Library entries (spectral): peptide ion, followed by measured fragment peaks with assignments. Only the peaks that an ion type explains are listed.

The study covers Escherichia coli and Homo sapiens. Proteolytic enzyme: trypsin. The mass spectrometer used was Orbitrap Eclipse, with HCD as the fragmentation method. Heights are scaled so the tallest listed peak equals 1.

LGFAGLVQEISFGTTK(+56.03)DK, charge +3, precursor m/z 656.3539
120.080/1.000 (immonium F)
129.102/0.115 (y1-H2O)
143.118/0.056 (a2)
147.112/0.086 (y1)
159.076/0.043 (internal-GT)
171.112/0.061 (b2)
173.128/0.080 (internal-IS-CO)
183.112/0.046 (internal-IS-H2O)
185.164/0.096 (internal-LV-CO)
191.117/0.146 (internal-FA-CO)
201.123/0.079 (internal-IS)
207.112/0.207 (internal-SF-CO)
213.159/0.059 (internal-LV)
219.112/0.206 (internal-FA)
228.134/0.124 (internal-VQ)
235.107/0.062 (internal-SF)
240.098/0.044 (internal-QE-H2O)
242.150/0.076 (internal-AGL)
258.108/0.115 (internal-QE)
262.139/0.093 (y2)
276.134/0.101 (internal-GFA)
300.155/0.047 (internal-K(+56.03)D)
318.181/0.100 (b3)
357.176/0.108 (internal-VQE)
371.193/0.056 (internal-QEI)
389.218/0.051 (b4)
418.246/0.057 (a5)
446.237/0.065 (b5)
446.262/0.096 (y3)
531.329/0.132 (a6)
547.309/0.165 (y4)
559.324/0.245 (b6)
630.397/0.059 (a7)
646.329/0.097 (y11-H2O++)
646.819/0.046 (y11-NH3++)
648.354/0.160 (y5)
658.392/0.122 (b7)
687.367/0.114 (y6-H2O)
705.378/0.685 (y6)
786.450/0.088 (b8)
834.437/0.086 (y7-H2O)
852.447/0.342 (y7)
915.492/0.229 (b9)
921.468/0.166 (y8-H2O)
939.479/0.742 (y8)
1052.563/0.139 (y9)
1097.600/0.074 (b11-H2O)
1181.606/0.067 (y10)
1182.607/0.080 (y10 isotope)
1292.634/0.083 (y11-NH3)
Match confidence: 90%

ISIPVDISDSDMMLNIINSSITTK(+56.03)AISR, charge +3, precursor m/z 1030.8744
169.133/0.068 (internal-PV-CO)
173.128/0.084 (a2)
175.119/0.203 (y1)
183.112/0.092 (b2-H2O)
197.128/0.095 (internal-PV)
200.139/0.094 (internal-LN-CO)
201.123/0.125 (b2)
228.134/0.250 (internal-LN)
262.151/0.291 (y2)
286.176/0.095 (internal-TK(+56.03))
296.197/0.223 (b3-H2O)
312.155/0.282 (internal-PVD)
341.218/0.091 (internal-LNI)
369.248/0.060 (internal-K(+56.03)AI)
375.235/0.121 (y3)
425.239/0.119 (internal-IPVD)
446.272/0.277 (y4)
512.272/0.061 (internal-PVDIS)
607.345/0.172 (b6-H2O)
617.345/0.191 (y11++)
617.848/0.210 (y11++ isotope)
630.393/0.162 (y5)
673.890/0.106 (y12++)
674.388/0.131 (y12++ isotope)
720.428/0.105 (b7-H2O)
731.441/0.199 (y6)
738.437/0.065 (b7)
832.489/0.620 (y7)
945.572/0.288 (y8)
1032.604/0.429 (y9)
1119.635/0.432 (y10)
1142.555/0.075 (b11)
1143.552/0.095 (b11 isotope)
1215.670/0.063 (y11-H2O)
1216.658/0.159 (y11-NH3)
1233.679/1.000 (y11)
1273.587/0.076 (b12)
1329.738/0.167 (y12-NH3)
1346.763/0.634 (y12)
1386.626/0.090 (b13-H2O)
1459.845/0.099 (y13)
1573.892/0.157 (y14)
Match confidence: 90%

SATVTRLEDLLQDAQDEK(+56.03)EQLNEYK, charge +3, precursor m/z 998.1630
129.102/0.234 (y1-H2O)
130.086/0.147 (y1-NH3)
131.081/0.096 (a2)
136.075/0.192 (immonium Y)
147.112/0.201 (y1)
159.076/0.148 (b2)
242.113/0.094 (b3-H2O)
310.176/0.343 (y2)
315.130/0.117 (internal-QDA)
341.183/0.091 (b4-H2O)
357.177/0.185 (internal-LQD)
421.209/0.186 (y3-H2O)
429.198/0.122 (internal-DEK(+56.03))
439.219/0.107 (y3)
442.229/0.109 (b5-H2O)
553.261/0.550 (y4)
616.341/0.094 (b6)
666.346/0.323 (y5)
777.378/0.130 (y6-NH3)
794.403/0.248 (y6)
858.467/0.245 (b8)
923.446/0.432 (y7)
955.475/0.095 (b9-H2O)
973.493/1.000 (b9)
1086.578/0.691 (b10)
1107.566/0.247 (y8)
1171.665/0.173 (a11)
1199.661/0.721 (b11)
1236.609/0.219 (y9)
1327.717/0.241 (b12)
1334.614/0.090 (y10-NH3)
1351.636/0.354 (y10)
1442.745/0.390 (b13)
1462.672/0.139 (y11-NH3)
1479.695/0.153 (y11)
1513.780/0.183 (b14)
1550.744/0.151 (y12)
1665.755/0.115 (y13)
1756.864/0.094 (b16)
Match confidence: 90%

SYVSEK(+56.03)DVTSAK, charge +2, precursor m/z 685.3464
129.102/0.110 (y1-H2O)
130.086/0.027 (y1-NH3)
136.076/0.127 (immonium Y)
147.113/0.060 (y1)
159.113/0.031 (internal-VS-CO)
187.108/0.050 (internal-VS)
189.087/0.031 (internal-TS)
200.140/0.031 (y2-H2O)
201.123/0.083 (y2-NH3)
217.082/0.030 (internal-SE)
218.150/0.040 (y2)
223.108/1.000 (a2)
251.103/0.775 (b2)
272.161/0.024 (internal-K(+56.03)D-CO)
300.156/0.043 (internal-K(+56.03)D)
305.182/0.109 (y3)
350.171/0.093 (b3)
399.224/0.030 (internal-K(+56.03)DV)
401.203/0.035 (internal-SEK(+56.03))
402.727/0.024 (y7++)
406.230/0.198 (y4)
467.250/0.024 (y8++)
500.271/0.024 (internal-VSEK(+56.03))
505.299/0.101 (y5)
510.765/0.078 (y9++)
516.231/0.054 (internal-SEK(+56.03)D)
551.293/0.025 (y10-H2O++)
560.299/0.087 (y10++)
620.325/0.163 (y6)
676.340/0.027 (parent-H2O++)
804.446/0.233 (y7)
915.478/0.029 (y8-H2O)
933.488/0.173 (y8)
1002.509/0.058 (y9-H2O)
1020.520/0.874 (y9)
1101.578/0.024 (y10-H2O)
1119.588/0.314 (y10)
Match confidence: 90%